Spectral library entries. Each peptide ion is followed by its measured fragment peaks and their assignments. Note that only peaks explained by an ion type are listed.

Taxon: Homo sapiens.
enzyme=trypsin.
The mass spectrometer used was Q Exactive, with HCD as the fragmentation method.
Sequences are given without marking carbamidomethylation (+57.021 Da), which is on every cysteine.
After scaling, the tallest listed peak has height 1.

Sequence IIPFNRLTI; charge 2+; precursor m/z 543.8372
860.498/1.000 y7
843.478/0.037 y7-NH3
842.485/0.016 y7-H2O
763.445/0.379 y6
729.402/0.074 PFNRLT internal
628.356/0.060 PFNRL internal
616.378/0.304 y5
515.272/0.061 PFNR internal
502.338/0.018 y4
430.753/0.620 y7++
422.237/0.019 y7-NH3++
421.749/0.023 y7-H2O++
359.171/0.014 PFN internal
245.128/0.064 PF internal
233.148/0.055 y2
227.175/0.150 b2
217.133/0.183 PF-CO internal
215.139/0.023 y2-H2O
199.180/0.650 a2
132.102/0.072 y1
120.081/0.092 immonium F
86.097/0.982 immonium L/I
Estimated confidence: 99%